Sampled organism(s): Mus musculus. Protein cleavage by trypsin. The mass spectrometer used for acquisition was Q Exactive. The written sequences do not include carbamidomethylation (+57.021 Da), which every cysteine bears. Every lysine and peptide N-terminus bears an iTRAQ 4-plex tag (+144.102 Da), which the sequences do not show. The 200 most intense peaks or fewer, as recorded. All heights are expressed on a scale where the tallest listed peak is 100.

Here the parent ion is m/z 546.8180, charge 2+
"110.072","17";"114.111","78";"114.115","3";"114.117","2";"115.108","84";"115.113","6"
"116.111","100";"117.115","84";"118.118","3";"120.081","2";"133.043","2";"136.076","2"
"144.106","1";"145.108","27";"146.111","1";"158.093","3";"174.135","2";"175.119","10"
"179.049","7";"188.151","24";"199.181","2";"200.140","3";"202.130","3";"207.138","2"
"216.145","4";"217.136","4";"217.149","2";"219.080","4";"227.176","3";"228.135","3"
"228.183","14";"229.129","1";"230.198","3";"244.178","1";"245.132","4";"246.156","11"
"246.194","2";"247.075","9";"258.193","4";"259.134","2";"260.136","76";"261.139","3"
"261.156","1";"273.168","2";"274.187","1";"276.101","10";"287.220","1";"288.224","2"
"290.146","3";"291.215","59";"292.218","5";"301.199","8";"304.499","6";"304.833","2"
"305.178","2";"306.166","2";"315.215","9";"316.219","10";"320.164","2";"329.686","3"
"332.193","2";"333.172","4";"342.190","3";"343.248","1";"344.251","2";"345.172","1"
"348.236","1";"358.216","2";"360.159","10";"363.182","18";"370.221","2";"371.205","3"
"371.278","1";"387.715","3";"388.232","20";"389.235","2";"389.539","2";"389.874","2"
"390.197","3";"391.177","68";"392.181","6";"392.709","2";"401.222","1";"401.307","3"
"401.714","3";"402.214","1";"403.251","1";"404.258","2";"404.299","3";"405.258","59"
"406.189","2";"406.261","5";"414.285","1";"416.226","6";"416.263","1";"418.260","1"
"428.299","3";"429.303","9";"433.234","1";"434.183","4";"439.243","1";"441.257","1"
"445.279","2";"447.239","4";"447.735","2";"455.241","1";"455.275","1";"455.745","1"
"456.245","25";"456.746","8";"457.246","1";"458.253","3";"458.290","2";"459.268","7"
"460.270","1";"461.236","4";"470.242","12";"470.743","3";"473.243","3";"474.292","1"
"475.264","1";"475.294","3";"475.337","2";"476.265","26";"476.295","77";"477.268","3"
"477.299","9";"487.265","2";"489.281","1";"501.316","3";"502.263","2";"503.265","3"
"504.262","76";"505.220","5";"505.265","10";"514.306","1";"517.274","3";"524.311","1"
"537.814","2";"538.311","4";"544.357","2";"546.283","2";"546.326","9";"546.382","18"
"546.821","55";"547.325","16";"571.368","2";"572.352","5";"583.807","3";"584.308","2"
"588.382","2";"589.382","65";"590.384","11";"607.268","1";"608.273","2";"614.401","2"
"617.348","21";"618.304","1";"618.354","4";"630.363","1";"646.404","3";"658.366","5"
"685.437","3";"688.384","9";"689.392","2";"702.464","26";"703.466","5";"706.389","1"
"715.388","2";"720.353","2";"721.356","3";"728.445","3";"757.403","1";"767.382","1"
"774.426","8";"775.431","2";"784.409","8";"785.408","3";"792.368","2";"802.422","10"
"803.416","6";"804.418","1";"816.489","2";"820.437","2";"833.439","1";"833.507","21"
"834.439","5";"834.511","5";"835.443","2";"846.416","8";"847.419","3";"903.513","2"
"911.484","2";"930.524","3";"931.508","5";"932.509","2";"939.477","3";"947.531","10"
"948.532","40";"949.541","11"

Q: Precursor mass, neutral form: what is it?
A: Computed: 1091.621 Da. Method: (m/z − 1.00728) × 2.

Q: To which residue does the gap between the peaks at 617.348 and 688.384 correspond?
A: They sit 71.036 apart, and that matches alanine (A) (residue mass 71.037).

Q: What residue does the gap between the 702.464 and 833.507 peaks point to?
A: Between the peaks lies a gap of 131.043, matching methionine (M), for which the residue mass is 131.040.

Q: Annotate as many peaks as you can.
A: 116.111 (tag reporter) | 117.115 (tag reporter) | 115.108 (tag reporter) | 114.111 (tag reporter) | 476.295 (y3) | 260.136 (b1) | 504.262 (b3) | 391.177 (b2) | 589.382 (y4) | 291.215 (y1) | 405.258 (y2) | 546.821 (prec(2+)) | 145.108 (intact tag) | 476.265 (a3) | 702.464 (y5) | 833.507 (y6) | 617.348 (b4) | 388.232 (y2-NH3) | 363.182 (a2) | 547.325 (prec(2+) 13C) | 590.384 (y4 13C) | 802.422 (b6) | 505.265 (b3 13C) | 477.299 (y3 13C) | 688.384 (b5) | 774.426 (a6) | 784.409 (b6-H2O) | 459.268 (y3-NH3) | 115.113 (tag reporter) | 392.181 (b2 13C) | 703.466 (y5 13C) | 406.261 (y2 13C) | 834.511 (y6 13C) | 292.218 (y1 13C) | 572.352 (y4-NH3) | 538.311 (prec-NH3(2+)) | 217.136 (ML-CO internal) | 245.132 (ML internal) | 618.354 (b4 13C) | 227.176 (LL internal) | 477.268 (a3 13C) | 114.115 (tag reporter) | 261.139 (b1 13C) | 785.408 (b6-H2O 13C) | 685.437 (y5-NH3) | 118.118 (tag reporter 13C) | 389.235 (y2-NH3 13C) | 199.181 (LL-CO internal) | 114.117 (tag reporter) | 571.368 (y4-H2O) | 775.431 (a6 13C) | 537.814 (prec-H2O(2+)) | 689.392 (b5 13C) | 358.216 (MLL internal) | 146.111 (intact tag 13C) | 460.270 (y3-NH3 13C) | 274.187 (y1-NH3)

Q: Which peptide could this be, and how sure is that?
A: DMLLANK
Chance of being right: 99%

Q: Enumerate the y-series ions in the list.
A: y1, y2, y3, y4, y5 and y6.